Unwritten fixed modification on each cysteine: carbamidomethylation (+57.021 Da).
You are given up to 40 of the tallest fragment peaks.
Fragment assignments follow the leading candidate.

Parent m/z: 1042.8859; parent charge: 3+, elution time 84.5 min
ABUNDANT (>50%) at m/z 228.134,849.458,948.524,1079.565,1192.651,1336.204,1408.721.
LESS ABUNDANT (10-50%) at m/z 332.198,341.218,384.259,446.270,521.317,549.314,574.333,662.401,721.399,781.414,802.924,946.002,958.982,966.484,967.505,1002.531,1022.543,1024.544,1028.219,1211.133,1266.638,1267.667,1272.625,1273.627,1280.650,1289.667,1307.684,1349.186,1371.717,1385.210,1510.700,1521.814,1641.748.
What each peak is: y4 = 446.270 | y5 = 574.333 | y6 = 721.399 | y7 = 849.458 | y8 = 948.524 | y9 = 1079.565 | y10 = 1192.651 | y11 = 1307.684 | y12 = 1408.721 | y13 = 1521.814 | y21(2+) = 1289.667 | b3 = 228.134 | b4 = 341.218 | b6 = 549.314 | b7 = 662.401 | b18(2+) = 1024.544 | y21-H2O(2+) = 1280.650 | y22-H2O(2+) = 1349.186 | y23-NH3(2+) = 1385.210 | b17-H2O(2+) = 958.982 | a6 = 521.317
Best hit: AGVLAHLEEE(co2)RDLKLTDIMVQFQALSR
Probability: 30%
Close rivals: AGVLAHLE(co2)EERDLKLTDIMVQFQALSR 30%; AGVLAHLEE(co2)ERDLKLTDIMVQFQALSR 30%
Same sequence; the site is what is uncertain.
Measured neutral mass: 3125.636 Da

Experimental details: In terms of species, the sample is from Dreissena polymorpha. The peptides result from digestion with trypsin. Mass spectrometer: Q Exactive.